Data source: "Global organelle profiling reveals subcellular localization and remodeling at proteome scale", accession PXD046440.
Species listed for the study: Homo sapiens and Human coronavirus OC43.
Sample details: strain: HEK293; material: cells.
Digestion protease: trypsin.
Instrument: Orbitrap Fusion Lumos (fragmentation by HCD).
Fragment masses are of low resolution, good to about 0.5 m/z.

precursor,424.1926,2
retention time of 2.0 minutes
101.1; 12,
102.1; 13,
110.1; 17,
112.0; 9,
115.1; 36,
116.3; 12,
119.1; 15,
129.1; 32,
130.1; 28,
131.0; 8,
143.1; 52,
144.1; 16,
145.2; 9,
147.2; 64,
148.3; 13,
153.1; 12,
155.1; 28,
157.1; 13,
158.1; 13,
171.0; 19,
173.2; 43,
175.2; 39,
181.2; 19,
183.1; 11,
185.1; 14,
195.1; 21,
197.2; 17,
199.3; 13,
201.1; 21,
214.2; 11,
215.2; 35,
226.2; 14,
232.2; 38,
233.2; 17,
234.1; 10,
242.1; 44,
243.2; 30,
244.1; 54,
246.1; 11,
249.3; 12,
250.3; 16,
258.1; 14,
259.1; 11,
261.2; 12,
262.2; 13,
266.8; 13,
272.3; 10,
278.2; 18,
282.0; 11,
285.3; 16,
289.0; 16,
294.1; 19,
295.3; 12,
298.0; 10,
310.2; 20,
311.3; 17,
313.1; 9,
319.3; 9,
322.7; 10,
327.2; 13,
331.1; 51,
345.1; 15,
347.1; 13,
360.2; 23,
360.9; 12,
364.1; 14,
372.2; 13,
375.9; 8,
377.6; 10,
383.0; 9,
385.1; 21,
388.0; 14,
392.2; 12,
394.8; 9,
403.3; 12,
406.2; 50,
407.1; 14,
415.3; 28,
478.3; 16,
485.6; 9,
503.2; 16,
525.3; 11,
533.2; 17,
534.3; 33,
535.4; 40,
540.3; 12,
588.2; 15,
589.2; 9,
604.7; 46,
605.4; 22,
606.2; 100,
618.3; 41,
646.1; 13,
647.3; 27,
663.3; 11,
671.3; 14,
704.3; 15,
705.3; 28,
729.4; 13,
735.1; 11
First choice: EASGGDSPK [near certain, 98%]
PTMs: none | Formula: C33H54N10O16 | Theoretical neutral mass: 846.3719 Da | Precursor error: -1.5 ppm | Explained intensity: 19% | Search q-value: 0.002 | Species: Homo sapiens
Assigned peaks: 102.1 a(1); 129.1 y(1)-H2O; 147.2 y(1); 173.2 a(2); 183.1 b(2)-H2O; 201.1 b(2); 244.1 y(2); 331.1 y(3); 345.1 b(4); 415.3 p-H2O²⁺; 503.2 y(5); 647.3 y(7)